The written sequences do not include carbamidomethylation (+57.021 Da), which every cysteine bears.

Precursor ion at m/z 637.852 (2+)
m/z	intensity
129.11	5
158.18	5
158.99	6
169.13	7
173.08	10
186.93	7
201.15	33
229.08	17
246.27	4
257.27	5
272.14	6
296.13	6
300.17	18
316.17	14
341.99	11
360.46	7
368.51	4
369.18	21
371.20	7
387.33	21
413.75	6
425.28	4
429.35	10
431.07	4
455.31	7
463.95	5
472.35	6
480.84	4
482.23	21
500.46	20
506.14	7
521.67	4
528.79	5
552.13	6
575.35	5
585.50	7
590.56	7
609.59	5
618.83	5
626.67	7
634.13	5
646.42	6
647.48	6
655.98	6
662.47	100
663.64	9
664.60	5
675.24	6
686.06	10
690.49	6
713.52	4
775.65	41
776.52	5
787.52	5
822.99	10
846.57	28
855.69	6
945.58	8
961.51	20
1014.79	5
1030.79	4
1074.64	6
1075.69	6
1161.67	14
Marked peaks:
| m/z | ion |
|---|---|
| 246.27 | y2 +AR |
| 575.35 | y5 +TDI |
| 662.47 | y6 +S |
| 775.65 | y7 +I |
| 846.57 | y8 +A |
| 961.51 | y9 +D |
| 1074.64 | y10 +L |
| 1161.67 | y11 +S |
| 201.15 | b2 +IS |
| 429.35 | b4 +LD |
| 500.46 | b5 +A |
| 158.18 | y1-NH3 |
| 229.08 | y2-NH3 |
| 482.23 | b5-H2O |
| 173.08 | a2 |
| 585.50 | a6 |
| 663.64 | y6 13C |
| 776.52 | y7 13C |
Match: ISLDAISTDIAR
Probability correct: 99%
Next best: nothing close
Modified residues: none; Formula: C54H95N15O20; Bonds covered: 8 of 11; Precursor neutral mass: 1273.689 Da

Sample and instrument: Organism: Methylorubrum extorquens PA1. The peptides come from proteins digested with trypsin. These are HCD spectra acquired on Orbitrap Fusion. Expect fragment mass errors of up to 0.5 m/z.